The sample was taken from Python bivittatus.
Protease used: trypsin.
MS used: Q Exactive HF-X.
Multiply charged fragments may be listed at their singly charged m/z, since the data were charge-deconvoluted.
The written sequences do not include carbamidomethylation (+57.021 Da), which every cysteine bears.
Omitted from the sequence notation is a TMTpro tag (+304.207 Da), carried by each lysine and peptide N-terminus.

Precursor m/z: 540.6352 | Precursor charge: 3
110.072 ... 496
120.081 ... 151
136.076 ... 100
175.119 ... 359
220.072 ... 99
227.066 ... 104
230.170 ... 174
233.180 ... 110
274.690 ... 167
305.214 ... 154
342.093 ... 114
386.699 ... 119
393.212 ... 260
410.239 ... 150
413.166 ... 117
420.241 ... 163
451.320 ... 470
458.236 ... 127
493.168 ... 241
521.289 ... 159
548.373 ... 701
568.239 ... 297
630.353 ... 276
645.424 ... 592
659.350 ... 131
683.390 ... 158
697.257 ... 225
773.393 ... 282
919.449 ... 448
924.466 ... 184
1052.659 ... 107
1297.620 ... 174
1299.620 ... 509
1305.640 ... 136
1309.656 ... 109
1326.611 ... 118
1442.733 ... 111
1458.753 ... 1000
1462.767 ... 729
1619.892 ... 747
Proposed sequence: TKVDEM[Dioxidation]TR (35%)
Neutral mass: 1618.884 Da
Peak assignments: 175.119 y1 | 305.214 cleaved tag | 568.239 y4 | 1052.659 b4 | 1619.892 precursor